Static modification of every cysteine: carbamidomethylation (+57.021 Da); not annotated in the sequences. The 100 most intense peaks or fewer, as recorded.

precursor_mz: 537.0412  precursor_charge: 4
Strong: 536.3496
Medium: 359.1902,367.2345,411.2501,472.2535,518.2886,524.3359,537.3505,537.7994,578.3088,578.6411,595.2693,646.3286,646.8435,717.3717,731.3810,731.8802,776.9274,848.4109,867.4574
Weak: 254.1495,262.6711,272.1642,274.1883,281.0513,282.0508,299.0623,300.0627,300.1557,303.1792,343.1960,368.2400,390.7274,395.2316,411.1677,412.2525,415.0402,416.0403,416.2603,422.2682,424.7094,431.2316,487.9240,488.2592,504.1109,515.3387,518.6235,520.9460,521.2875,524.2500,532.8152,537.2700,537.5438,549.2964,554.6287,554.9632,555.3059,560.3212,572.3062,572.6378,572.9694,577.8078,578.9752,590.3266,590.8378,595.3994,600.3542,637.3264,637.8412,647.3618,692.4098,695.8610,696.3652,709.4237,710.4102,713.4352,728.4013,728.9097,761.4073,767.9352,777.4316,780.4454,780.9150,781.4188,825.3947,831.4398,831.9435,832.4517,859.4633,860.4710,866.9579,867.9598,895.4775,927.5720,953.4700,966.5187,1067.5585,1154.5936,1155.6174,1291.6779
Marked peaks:
274.19  y2
411.25  y3
524.34  y4
262.67  y4^2
780.45  y7
390.73  y7^2
895.48  y8
966.52  y9
1067.56  y10
1154.59  y11
577.81  y11^2
646.33  y12^2
695.86  y13^2
731.38  y14^2
487.92  y14^3
780.92  y15^2
520.95  y15^3
831.44  y16^2
554.63  y16^3
866.96  y17^2
578.31  y17^3
300.16  b3
590.33  b12^2
637.33  y12-18^2
395.23  b4-18
272.16  a3
343.20  internal GIAT
412.25  y3 13C
488.26  y14^3 13C
554.96  y16^3 13C
578.64  y17^3 13C
578.98  y17^3 13C2
696.37  y13^2 13C
731.88  y14^2 13C
781.42  y15^2 13C
831.94  y16^2 13C
832.45  y16^2 13C2
867.46  y17^2 13C
867.96  y17^2 13C2
Peptide candidates: {"ELGIATVAVHSTADANALHVR": "99%"}
Elemental formula: C92H153N29O30 | Cleavages seen: 15 of 20 | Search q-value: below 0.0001 | Measured neutral mass: 2144.136 Da

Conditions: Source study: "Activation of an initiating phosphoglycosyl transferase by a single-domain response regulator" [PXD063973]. The analysed material came from Myxococcus xanthus DK 1622. Experimental condition: strain: DK1622 background; material: cells. The enzyme used for digestion was trypsin. The instrument in this experiment was Orbitrap Exploris 480; ions were fragmented by HCD.